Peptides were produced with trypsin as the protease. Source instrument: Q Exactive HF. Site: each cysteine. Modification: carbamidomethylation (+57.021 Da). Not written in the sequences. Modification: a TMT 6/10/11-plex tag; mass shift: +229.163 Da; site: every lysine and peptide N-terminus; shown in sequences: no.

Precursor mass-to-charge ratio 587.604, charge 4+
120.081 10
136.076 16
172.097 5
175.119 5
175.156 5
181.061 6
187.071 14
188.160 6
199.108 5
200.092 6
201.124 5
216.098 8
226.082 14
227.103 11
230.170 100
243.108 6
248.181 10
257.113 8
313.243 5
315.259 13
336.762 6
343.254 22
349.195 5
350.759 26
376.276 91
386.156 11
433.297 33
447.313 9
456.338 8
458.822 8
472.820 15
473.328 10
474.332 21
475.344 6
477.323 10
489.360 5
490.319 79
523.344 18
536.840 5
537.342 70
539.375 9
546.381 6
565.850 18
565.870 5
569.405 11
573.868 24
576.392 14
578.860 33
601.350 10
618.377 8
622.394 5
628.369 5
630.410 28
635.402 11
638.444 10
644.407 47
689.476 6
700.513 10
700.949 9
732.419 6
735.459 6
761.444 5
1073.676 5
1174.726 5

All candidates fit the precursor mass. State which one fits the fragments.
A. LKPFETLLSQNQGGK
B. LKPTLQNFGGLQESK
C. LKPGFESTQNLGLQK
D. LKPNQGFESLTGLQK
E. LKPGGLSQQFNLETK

A, sequence LKPFETLLSQNQGGK. Matched b and y ions per candidate: 14 for A, 5 for B, 5 for C, 5 for D and 5 for E.

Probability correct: 99%
Identified fragments:
tag ion	230.17
y1	376.28
y3	490.32
b5(2+)	537.34
b7(2+)	644.41
y2	433.30
b6-H2O(2+)	578.86
b2(2+)	350.76
b1	343.25
b4(2+)	472.82
a1	315.26
b7-H2O(2+)	635.40
Imm-F	120.08
b2	700.51
y4-NH3	601.35
b8(2+)	700.95
y4	618.38
SQ internal	216.10
y5	732.42
b9-H2O(2+)	735.46
QN internal	243.11
b5	1073.68
LS internal	201.12
b6	1174.73